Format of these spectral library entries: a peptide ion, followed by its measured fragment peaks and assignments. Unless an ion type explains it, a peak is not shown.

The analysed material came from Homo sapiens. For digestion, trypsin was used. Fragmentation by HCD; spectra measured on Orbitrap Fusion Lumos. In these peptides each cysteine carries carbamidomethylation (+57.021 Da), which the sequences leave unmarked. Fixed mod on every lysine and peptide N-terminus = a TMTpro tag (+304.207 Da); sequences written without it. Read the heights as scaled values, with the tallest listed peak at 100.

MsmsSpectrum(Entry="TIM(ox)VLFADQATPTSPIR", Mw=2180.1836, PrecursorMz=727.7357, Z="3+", peaks=[(1303.663, 33, "y12"), (1285.655, 6, "y12-H2O"), (1211.665, 7, "b8"), (1156.595, 30, "y11"), (1138.583, 5, "y11-H2O"), (1085.558, 36, "y10"), (1025.602, 12, "b6"), (970.531, 25, "y9"), (953.505, 16, "y9-NH3"), (952.522, 6, "y9-H2O"), (878.534, 53, "b5"), (842.473, 45, "y8"), (824.462, 6, "y8-H2O"), (814.536, 12, "b5-CH4SO"), (771.436, 49, "y7"), (765.450, 100, "b4"), (737.456, 9, "a4"), (701.452, 13, "b4-CH4SO"), (670.388, 85, "y6"), (666.382, 72, "b3"), (653.362, 6, "y6-NH3"), (602.384, 10, "b3-CH4SO"), (573.336, 6, "y5"), (519.346, 32, "b2"), (472.288, 9, "y4"), (406.262, 10, "b1"), (385.256, 11, "y3"), (368.229, 6, "y3-NH3"), (334.140, 8, "int. FAD"), (244.093, 7, "int. DQ"), (219.113, 5, "int. FA"), (175.119, 7, "y1"), (120.081, 26, "F immonium")])
ID confidence: near certain

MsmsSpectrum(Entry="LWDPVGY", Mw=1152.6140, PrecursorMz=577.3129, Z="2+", peaks=[(915.527, 5, "b5"), (887.530, 4, "a5"), (816.458, 8, "b4"), (719.405, 100, "b3"), (701.394, 2, "b3-H2O"), (604.378, 8, "b2"), (435.223, 3, "y4"), (418.298, 21, "b1"), (390.303, 3, "a1"), (305.214, 4, "tag ion"), (302.113, 3, "int. WD"), (254.150, 2, "int. PVG"), (239.102, 14, "y2"), (197.128, 4, "int. PV"), (182.081, 16, "y1"), (169.133, 12, "int. PV-CO"), (159.091, 4, "W immonium"), (136.076, 11, "Y immonium")])
ID confidence: near certain

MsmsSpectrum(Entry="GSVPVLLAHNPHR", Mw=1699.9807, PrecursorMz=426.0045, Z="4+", peaks=[(957.537, 19, "y8"), (844.454, 26, "y7"), (731.370, 40, "y6"), (660.333, 26, "y5"), (548.337, 41, "b3"), (530.327, 5, "b3-H2O"), (528.807, 5, "y9^2"), (523.274, 30, "y4"), (520.343, 22, "a3"), (506.248, 5, "y4-NH3"), (479.273, 14, "y8^2"), (449.269, 100, "b2"), (431.258, 21, "b2-H2O"), (423.297, 4, "int. PVLL"), (422.731, 10, "y7^2"), (421.274, 25, "a2"), (409.231, 41, "y3"), (392.205, 7, "y3-NH3"), (366.189, 12, "y6^2"), (362.237, 20, "b1"), (330.670, 15, "y5^2"), (323.147, 4, "int. AHN"), (312.178, 4, "y2"), (310.213, 17, "int. PVL"), (295.152, 5, "y2-NH3"), (252.109, 7, "int. HN"), (235.119, 5, "int. PH"), (227.176, 5, "int. LL"), (213.160, 6, "int. VL"), (209.104, 7, "int. AH"), (199.181, 9, "int. LL-CO"), (197.129, 25, "int. VP"), (185.165, 7, "int. VL-CO"), (175.119, 20, "y1"), (169.134, 47, "int. VP-CO"), (110.072, 17, "H immonium")])
ID confidence: near certain

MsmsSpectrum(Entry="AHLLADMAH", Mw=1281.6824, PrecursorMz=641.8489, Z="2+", peaks=[(1127.617, 16, "b8"), (1099.623, 3, "a8"), (1056.582, 23, "b7"), (1028.586, 6, "a7"), (925.542, 47, "b6"), (907.444, 4, "y8"), (810.515, 10, "b5"), (752.375, 3, "y7-H2O"), (739.478, 18, "b4"), (657.302, 5, "y6"), (626.395, 27, "b3"), (598.399, 7, "a3"), (564.313, 4, "b8^2"), (544.218, 6, "y5"), (528.795, 5, "b7^2"), (513.311, 36, "b2"), (485.316, 6, "a2"), (473.181, 5, "y4"), (463.275, 100, "b6^2"), (405.762, 10, "b5^2"), (376.252, 13, "b1"), (370.243, 16, "b4^2"), (358.154, 7, "y3"), (348.257, 3, "a1"), (251.150, 3, "int. HL"), (227.114, 28, "y2"), (209.103, 7, "y2-H2O"), (156.077, 99, "y1"), (110.071, 32, "H immonium")])
ID confidence: near certain

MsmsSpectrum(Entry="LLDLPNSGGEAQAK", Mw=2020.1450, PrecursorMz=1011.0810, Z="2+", peaks=[(1603.857, 14, "y13"), (1375.750, 31, "y11"), (1262.666, 77, "y10"), (1165.611, 10, "y9"), (1051.568, 11, "y8"), (1002.072, 8, "prec-H2O^2"), (964.537, 9, "y7"), (759.494, 60, "b4"), (721.454, 11, "y4"), (650.415, 13, "y3"), (646.410, 100, "b3"), (531.383, 14, "b2"), (522.356, 18, "y2"), (451.320, 29, "y1"), (418.299, 36, "b1"), (390.304, 13, "a1"), (305.215, 18, "tag ion")])
ID confidence: near certain

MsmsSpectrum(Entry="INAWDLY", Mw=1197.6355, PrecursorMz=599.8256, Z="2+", peaks=[(1017.569, 3, "b6"), (904.484, 100, "b5"), (887.458, 5, "b5-NH3"), (789.458, 7, "b4"), (761.463, 6, "a4"), (603.379, 79, "b3"), (575.384, 12, "a3"), (532.342, 43, "b2"), (504.347, 2, "a2"), (418.299, 28, "b1"), (390.304, 7, "a1"), (373.151, 3, "int. AWD"), (305.215, 5, "tag ion"), (302.113, 11, "int. WD"), (295.165, 12, "y2"), (258.124, 3, "int. AW"), (229.118, 3, "int. DL"), (201.123, 16, "int. DL-CO"), (182.081, 16, "y1"), (159.092, 40, "W immonium"), (136.076, 11, "Y immonium")])
ID confidence: near certain